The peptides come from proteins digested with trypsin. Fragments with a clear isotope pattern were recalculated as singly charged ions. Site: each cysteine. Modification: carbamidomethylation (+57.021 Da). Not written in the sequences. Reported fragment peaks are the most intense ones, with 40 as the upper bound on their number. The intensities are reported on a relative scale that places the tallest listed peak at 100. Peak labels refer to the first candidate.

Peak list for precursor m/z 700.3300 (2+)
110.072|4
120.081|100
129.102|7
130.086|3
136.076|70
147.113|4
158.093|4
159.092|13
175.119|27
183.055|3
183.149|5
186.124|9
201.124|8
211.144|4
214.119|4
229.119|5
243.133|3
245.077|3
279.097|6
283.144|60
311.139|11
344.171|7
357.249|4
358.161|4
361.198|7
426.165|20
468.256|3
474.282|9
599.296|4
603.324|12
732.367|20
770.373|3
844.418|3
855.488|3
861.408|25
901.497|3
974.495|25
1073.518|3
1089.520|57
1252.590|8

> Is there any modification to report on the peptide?
Nope.

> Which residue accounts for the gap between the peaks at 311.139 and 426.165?
The gap amounts to 115.026; the matching residue is aspartate (D) at residue mass 115.027.

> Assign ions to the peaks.
175.119 y1; 361.198 y2; 474.282 y3; 603.324 y4; 732.367 y5; 861.408 y6; 974.495 y7; 1089.520 y8; 1252.590 y9; 311.139 b2; 426.165 b3; 158.093 y1-17; 344.171 y2-17; 283.144 a2; 201.124 internal DL-28; 229.119 internal DL; 243.133 internal LE; 279.097 internal YD; 358.161 internal DLE; 120.081 imm(F); 136.076 imm(Y); 159.092 imm(W)

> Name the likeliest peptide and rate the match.
FYDLEEELWR
Probability correct: 99%
Alternatives: -

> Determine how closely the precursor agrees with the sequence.
The m/z should be 700.3301 in theory, so the error is -0.1 ppm.